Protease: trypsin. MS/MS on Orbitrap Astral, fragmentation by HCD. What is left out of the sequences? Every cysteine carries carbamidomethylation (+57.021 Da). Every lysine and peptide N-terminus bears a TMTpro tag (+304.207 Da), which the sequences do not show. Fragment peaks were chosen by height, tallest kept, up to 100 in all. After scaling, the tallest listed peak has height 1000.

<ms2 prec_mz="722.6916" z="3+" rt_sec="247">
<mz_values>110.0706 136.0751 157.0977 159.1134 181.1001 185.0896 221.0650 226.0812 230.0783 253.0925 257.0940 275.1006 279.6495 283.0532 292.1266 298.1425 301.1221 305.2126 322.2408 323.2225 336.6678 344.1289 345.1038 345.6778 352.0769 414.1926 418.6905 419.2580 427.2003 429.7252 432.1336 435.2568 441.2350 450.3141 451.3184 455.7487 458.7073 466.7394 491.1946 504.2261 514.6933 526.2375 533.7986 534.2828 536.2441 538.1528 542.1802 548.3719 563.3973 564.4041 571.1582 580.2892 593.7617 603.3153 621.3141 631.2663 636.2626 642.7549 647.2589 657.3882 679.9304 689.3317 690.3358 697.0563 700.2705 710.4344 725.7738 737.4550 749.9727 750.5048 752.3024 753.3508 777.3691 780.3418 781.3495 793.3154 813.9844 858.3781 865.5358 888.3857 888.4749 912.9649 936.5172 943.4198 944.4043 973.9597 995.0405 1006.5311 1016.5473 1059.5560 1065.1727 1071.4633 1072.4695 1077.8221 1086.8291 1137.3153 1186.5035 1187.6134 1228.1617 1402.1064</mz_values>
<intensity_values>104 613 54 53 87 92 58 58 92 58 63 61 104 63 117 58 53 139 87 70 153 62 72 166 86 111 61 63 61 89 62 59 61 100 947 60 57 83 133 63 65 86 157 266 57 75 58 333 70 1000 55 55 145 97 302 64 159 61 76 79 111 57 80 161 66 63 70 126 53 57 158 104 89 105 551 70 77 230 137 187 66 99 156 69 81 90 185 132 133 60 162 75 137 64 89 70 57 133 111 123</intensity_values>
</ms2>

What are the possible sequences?
NDSCYQNDDSVLK, 99%

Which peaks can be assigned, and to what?
136.0751 → Y immonium
305.2126 → tag ion
345.1038 → NDD internal
419.2580 → b1
432.1336 → NDDS internal
451.3184 → y1
534.2828 → b2
564.4041 → y2
603.3153 → b3-H2O
621.3141 → b3
750.5048 → y4
753.3508 → a4
781.3495 → b4
865.5358 → y5
944.4043 → b5
1072.4695 → b6
1186.5035 → b7

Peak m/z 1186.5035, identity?
m/z 1186.5035: b7, the first 7 residues (NDSCYQN), charge 1+.

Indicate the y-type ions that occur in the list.
y1, y2, y4 and y5.

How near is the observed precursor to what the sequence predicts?
Calculated m/z: 722.6925; error: -1.2 ppm.